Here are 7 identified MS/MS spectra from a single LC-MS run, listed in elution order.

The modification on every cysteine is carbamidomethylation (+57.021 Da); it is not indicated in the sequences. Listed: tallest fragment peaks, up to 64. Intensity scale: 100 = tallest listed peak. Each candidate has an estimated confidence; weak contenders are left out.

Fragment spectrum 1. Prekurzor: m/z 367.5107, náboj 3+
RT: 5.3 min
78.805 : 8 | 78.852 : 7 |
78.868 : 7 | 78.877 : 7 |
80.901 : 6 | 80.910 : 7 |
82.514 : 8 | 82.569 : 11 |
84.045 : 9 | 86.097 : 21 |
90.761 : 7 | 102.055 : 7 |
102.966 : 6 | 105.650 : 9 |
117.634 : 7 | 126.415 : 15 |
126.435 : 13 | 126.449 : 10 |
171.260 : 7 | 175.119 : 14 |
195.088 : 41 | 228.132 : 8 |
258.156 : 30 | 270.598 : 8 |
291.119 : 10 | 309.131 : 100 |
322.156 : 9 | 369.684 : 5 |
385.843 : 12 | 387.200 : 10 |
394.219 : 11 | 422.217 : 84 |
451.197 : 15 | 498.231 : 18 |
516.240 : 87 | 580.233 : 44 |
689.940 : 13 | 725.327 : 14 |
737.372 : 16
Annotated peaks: 175.119: y1+ +R, 322.156: y2+ +M(ox), 451.197: y3+ +E, 195.088: b2+ +GH, 309.131: b3+ +N, 422.217: b4+ +L, 258.156: y2-CH4SO+, 387.200: y3-CH4SO+, 516.240: y4-CH4SO+, 291.119: b3-H2O+, 394.219: a4+, 228.132: internal-NL, 84.045: E-H2O immonium, 86.097: L/I immonium, 102.055: E immonium
Leading candidate: GHNLVEEM(ox)R, very strong
Modifications: oxidation on M8
Monoisotopic mass: 1099.5080 Da
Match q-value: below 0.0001
Neutral mass: 1099.510 Da
Stretches of unproven order: G1-H2, V5-E6

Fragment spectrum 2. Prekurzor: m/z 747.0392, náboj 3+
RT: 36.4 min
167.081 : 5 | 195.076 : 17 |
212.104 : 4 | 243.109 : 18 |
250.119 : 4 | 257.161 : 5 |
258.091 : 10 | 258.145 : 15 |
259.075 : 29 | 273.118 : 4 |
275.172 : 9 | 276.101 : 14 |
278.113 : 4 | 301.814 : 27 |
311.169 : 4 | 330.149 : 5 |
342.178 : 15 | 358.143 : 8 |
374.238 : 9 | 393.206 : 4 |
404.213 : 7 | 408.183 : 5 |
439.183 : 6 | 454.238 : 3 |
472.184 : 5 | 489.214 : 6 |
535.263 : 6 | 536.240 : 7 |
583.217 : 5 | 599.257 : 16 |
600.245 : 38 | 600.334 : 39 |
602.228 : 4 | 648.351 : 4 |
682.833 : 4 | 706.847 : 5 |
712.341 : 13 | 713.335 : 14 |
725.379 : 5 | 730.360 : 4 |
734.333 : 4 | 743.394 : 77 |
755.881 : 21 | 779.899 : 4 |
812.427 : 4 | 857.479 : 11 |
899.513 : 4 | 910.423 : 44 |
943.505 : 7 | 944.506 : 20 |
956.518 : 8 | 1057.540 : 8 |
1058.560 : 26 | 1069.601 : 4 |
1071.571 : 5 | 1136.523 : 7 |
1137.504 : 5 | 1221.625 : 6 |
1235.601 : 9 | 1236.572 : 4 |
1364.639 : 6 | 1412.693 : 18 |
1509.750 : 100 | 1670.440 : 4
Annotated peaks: 275.172: y2+ +QK, 374.238: y3+ +V, 600.334: y5+ +PE, 1071.571: y9+, 1412.693: y12+ +PED, 706.847: y12++, 1509.750: y13+ +P, 276.101: b2+ +QM(ox), 489.214: b4+ +VN, 730.360: b6+ +QI, 257.161: y2-H2O+, 258.145: y2-NH3+, 212.104: b2-CH4SO+, 258.091: b2-H2O+, 259.075: b2-NH3+, 311.169: b3-CH4SO+, 358.143: b3-NH3+, 472.184: b4-NH3+, 599.257: b5-H2O+, 600.245: b5-NH3+, 712.341: b6-H2O+, 713.335: b6-NH3+, 243.109: internal-NQ, 342.178: internal-VNQ, 439.183: internal-PPED
Leading candidate: QM(ox)VNQIPPEDLSRDPEVQK, strong
Modifications: oxidation on M2
Monoisotopic mass: 2238.0950 Da
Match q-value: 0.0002
Neutral mass: 2238.096 Da
Stretches of unproven order: Q1-M2, V3-N4, Q5-I6, P8-D10, L11-D14, P15-E16, Q18-K19
Likely interfering peptide: ASNYNSIPLEGAEK/2 at m/z 746.87, with 273.118: b3+, 404.213: y4+, 743.394: y7+, 943.505: y9+

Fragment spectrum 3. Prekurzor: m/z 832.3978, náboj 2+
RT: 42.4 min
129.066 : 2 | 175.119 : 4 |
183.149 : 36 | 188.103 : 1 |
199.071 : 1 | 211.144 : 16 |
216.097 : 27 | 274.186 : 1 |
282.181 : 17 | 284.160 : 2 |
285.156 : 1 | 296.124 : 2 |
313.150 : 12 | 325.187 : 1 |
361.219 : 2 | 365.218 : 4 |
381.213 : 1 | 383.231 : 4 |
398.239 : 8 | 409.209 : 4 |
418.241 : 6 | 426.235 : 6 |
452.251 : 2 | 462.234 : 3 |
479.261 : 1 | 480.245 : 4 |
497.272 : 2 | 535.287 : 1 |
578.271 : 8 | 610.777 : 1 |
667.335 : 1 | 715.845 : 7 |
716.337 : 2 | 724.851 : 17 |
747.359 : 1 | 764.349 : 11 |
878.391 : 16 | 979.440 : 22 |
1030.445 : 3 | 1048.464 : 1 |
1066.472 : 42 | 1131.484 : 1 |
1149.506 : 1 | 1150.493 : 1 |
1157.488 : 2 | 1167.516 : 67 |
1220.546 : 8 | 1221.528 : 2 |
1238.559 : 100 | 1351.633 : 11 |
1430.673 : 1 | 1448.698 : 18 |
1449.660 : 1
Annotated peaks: 175.119: y1+ +R, 274.186: y2+ +V, 361.219: y3+ +S, 418.241: y4+ +G, 578.271: y5+ +C, 764.349: y6+ +W, 878.391: y7+ +N, 979.440: y8+ +T, 1066.472: y9+ +S, 1167.516: y10+ +T, 1238.559: y11+ +A, 1351.633: y12+ +I, 1448.698: y13+ +P, 724.851: y13++, 216.097: b2+ +TN, 313.150: b3+ +P, 426.235: b4+ +I, 497.272: b5+ +A, 1048.464: y9-H2O+, 1149.506: y10-H2O+, 1150.493: y10-NH3+, 1220.546: y11-H2O+, 1221.528: y11-NH3+, 610.777: y11-H2O++, 1430.673: y13-H2O+, 715.845: y13-H2O++, 716.337: y13-NH3++, 199.071: b2-NH3+, 296.124: b3-NH3+, 409.209: b4-NH3+, 479.261: b5-H2O+, 480.245: b5-NH3+, 667.335: b7-H2O+, 188.103: a2+, 285.156: a3+, 398.239: a4+, 183.149: internal-PI-CO, 211.144: internal-PI, 282.181: internal-PIA, 325.187: internal-NPI, 383.231: internal-PIAT
Leading candidate: TNPIATSTNWCGSVR, very strong
Modifications: only the fixed ones
Monoisotopic mass: 1662.7784 Da
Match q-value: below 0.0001
Neutral mass: 1662.781 Da
Stretches of unproven order: T1-N2

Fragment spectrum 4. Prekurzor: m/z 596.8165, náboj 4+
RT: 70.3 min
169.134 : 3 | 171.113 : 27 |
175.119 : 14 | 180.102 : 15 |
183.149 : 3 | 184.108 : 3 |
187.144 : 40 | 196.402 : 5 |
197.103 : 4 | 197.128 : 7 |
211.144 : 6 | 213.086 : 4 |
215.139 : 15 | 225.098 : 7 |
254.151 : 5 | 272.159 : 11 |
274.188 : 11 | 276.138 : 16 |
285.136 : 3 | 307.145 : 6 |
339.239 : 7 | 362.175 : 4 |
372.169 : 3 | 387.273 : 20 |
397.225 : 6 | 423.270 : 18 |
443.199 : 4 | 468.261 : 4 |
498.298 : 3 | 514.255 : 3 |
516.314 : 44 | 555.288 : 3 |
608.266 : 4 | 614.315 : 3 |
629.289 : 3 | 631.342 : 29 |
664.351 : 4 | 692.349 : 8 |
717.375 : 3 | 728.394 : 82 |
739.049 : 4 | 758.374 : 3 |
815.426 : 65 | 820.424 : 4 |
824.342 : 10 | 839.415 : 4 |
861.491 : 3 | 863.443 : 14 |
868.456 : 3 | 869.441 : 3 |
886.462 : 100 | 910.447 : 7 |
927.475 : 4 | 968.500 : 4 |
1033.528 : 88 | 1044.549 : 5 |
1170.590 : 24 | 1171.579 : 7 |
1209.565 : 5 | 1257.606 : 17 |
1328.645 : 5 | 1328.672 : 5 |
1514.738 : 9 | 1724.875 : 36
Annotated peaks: 175.119: y1+ +R, 274.188: y2+ +V, 387.273: y3+ +L, 516.314: y4+ +E, 631.342: y5+ +D, 728.394: y6+ +P, 815.426: y7+ +S, 886.462: y8+ +A, 1033.528: y9+ +F, 1170.590: y10+ +H, 1514.738: y13+ +WAS, 1724.875: y15+ +PL, 171.113: b2+ +GL, 272.159: b3+ +T, 614.315: y5-NH3+, 868.456: y8-H2O+, 869.441: y8-NH3+, 254.151: b3-H2O+, 820.424: b15-NH3++, 183.149: internal-PL-CO, 187.144: internal-LT-CO, 197.103: internal-SH-CO, 197.128: internal-LT-H2O, 211.144: internal-PL, 213.086: internal-PD, 215.139: internal-LT, 225.098: internal-SH, 276.138: internal-M(ox)K, 285.136: internal-HF, 339.239: internal-KPL, 362.175: internal-TLM(ox), 372.169: internal-SHF, 397.225: internal-PLW, 468.261: internal-PLWA, 692.349: internal-PLWASH
Leading candidate: GLTLM(ox)KPLWASHFASPDELVR, very strong
Modifications: oxidation on M5
Monoisotopic mass: 2383.2358 Da
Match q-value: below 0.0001
Neutral mass: 2383.237 Da
Stretches of unproven order: G1-L2, L4-K6, P7-L8, W9-S11

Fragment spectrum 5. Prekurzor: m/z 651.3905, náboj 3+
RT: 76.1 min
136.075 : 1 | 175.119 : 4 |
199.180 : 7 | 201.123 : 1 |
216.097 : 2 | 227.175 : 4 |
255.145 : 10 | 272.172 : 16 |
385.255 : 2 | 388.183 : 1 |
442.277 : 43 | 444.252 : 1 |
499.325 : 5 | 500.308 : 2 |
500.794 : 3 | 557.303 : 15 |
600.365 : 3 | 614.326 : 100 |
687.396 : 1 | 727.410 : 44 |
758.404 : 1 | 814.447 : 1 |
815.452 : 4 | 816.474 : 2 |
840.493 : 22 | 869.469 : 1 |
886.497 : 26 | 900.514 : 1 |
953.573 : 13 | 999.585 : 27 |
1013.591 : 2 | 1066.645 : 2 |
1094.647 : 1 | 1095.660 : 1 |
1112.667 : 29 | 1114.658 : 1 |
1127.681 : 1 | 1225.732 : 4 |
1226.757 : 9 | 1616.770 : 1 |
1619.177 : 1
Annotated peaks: 175.119: y1+ +R, 272.172: y2+ +P, 385.255: y3+ +L, 442.277: y4+ +G, 557.303: y5+ +D, 614.326: y6+ +G, 727.410: y7+ +L, 840.493: y8+ +L, 953.573: y9+ +L, 499.325: b5+, 600.365: b6+ +T, 687.396: b7+ +S, 815.452: b8+ +Q, 886.497: b9+ +A, 999.585: b10+ +L, 1112.667: b11+ +L, 255.145: y2-NH3+, 869.469: b9-NH3+, 1094.647: b11-H2O+, 199.180: internal-LL-CO, 201.123: internal-VT, 216.097: internal-SQ, 227.175: internal-LL, 388.183: internal-TSQA, 1095.660: b11-H2O+ isotope
Leading candidate: KTGLVTSQALLLLGDGLPR, very strong
Modifications: none
Monoisotopic mass: 1951.1466 Da
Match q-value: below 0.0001
Neutral mass: 1951.150 Da
Stretches of unproven order: K1-V5

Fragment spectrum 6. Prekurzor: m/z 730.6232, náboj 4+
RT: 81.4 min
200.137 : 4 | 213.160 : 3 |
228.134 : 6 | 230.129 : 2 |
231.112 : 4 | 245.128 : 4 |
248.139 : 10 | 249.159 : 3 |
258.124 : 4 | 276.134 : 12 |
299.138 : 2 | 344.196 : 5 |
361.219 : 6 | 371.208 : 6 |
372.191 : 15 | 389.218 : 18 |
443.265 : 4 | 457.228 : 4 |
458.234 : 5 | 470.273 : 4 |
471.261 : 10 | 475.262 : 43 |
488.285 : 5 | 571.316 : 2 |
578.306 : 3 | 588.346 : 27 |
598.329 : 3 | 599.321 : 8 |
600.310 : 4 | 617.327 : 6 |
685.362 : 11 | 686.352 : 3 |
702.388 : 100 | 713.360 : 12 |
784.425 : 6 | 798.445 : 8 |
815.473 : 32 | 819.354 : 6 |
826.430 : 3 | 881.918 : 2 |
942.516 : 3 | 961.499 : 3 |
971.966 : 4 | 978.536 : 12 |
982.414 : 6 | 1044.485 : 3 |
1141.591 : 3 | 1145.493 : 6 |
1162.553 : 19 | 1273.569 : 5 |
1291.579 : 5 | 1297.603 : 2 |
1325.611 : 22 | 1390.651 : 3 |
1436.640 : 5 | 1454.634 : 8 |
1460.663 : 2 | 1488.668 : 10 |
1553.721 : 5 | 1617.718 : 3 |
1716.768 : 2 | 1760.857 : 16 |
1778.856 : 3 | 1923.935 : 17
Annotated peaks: 361.219: y3+ +SVR, 475.262: y4+ +N, 588.346: y5+ +I, 702.388: y6+ +N, 815.473: y7+ +I, 978.536: y8+ +Y, 1141.591: y9+ +Y, 686.352: y11++ +TE, 276.134: b2+ +QF, 389.218: b3+ +L, 488.285: b4+ +V, 617.327: b5+ +E, 344.196: y3-NH3+, 458.234: y4-NH3+, 571.316: y5-NH3+, 685.362: y6-NH3+, 798.445: y7-NH3+, 971.966: y16-NH3++, 258.124: b2-H2O+, 371.208: b3-H2O+, 372.191: b3-NH3+, 470.273: b4-H2O+, 471.261: b4-NH3+, 599.321: b5-H2O+, 1760.857: b15-H2O+, 1923.935: b16-H2O+, 1044.485: b17-NH3++, 248.139: a2+, 213.160: internal-LV, 228.134: internal-IN, 245.128: internal-PF, 578.306: internal-PFVPH
Leading candidate: QFLVEPFVPHPQETEYYININSVR, very strong
Modifications: none
Monoisotopic mass: 2918.4603 Da
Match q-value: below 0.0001
Neutral mass: 2918.464 Da
Stretches of unproven order: Q1-F2, P6-E13, T14-E15, S22-R24

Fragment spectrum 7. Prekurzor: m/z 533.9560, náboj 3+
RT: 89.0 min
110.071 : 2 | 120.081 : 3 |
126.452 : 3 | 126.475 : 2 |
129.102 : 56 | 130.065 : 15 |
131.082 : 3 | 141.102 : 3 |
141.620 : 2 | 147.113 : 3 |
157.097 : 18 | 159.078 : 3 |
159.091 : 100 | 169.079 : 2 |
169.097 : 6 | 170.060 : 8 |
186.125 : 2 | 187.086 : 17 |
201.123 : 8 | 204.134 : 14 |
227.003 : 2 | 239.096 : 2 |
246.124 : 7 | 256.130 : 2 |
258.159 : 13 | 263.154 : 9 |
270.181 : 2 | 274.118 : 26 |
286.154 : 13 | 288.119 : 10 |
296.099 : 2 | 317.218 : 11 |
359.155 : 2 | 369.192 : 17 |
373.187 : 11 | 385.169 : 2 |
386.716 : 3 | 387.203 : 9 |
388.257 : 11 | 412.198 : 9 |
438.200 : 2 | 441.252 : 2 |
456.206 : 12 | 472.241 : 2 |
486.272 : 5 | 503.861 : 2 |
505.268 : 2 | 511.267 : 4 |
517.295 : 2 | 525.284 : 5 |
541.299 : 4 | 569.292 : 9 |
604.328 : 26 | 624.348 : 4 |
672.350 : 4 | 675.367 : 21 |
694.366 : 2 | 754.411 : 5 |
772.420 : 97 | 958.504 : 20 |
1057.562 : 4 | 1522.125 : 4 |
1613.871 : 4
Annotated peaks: 147.113: y1+ +K, 204.134: y2+ +G, 317.218: y3+ +L, 388.257: y4+ +A, 517.295: y5+ +E, 604.328: y6+ +S, 675.367: y7+ +A, 772.420: y8+ +P, 386.716: y8++, 958.504: y9+ +W, 1057.562: y10+ +V, 157.097: b2+ +GV, 270.181: b3+ +L, 186.125: y2-H2O+, 754.411: y8-H2O+, 525.284: b5-H2O+, 624.348: b6-H2O+, 129.102: a2+, 131.082: internal-AS-CO, 141.102: internal-PA-CO, 159.078: internal-AS, 169.097: internal-PA, 201.123: internal-LS, 246.124: internal-SW-CO, 256.130: internal-PAS, 258.159: internal-WV-CO, 274.118: internal-SW, 286.154: internal-WV, 288.119: internal-ASE, 359.155: internal-ASEA, 369.192: internal-LSW-H2O, 373.187: internal-SWV, 385.169: internal-PASE, 387.203: internal-LSW, 456.206: internal-PASEA, 486.272: internal-VLSW, 569.292: internal-PASEAL, 159.091: W immonium
Leading candidate: GVLSWVWPASEALGK, very strong
Modifications: none
Monoisotopic mass: 1598.8457 Da
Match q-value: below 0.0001
Neutral mass: 1598.846 Da
Stretches of unproven order: G1-V2, S4-W5

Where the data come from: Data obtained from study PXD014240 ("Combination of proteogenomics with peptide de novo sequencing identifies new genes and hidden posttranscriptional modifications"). Taxon: Sordaria macrospora. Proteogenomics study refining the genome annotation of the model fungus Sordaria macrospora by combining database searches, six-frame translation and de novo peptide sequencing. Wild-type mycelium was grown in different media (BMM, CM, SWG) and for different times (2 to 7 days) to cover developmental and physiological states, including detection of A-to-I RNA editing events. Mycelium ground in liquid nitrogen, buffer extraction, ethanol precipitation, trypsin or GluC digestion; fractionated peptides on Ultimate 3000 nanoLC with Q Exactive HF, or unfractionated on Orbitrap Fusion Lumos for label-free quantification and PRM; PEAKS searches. Sample conditions: strain: R19027 (wild type); genotype: wild type; genome: PRJNA391581; material: mycelium; time: 7 days; medium: BMM liquid medium; method: trypsin digestion, pH 8. Cleavage enzyme: trypsin.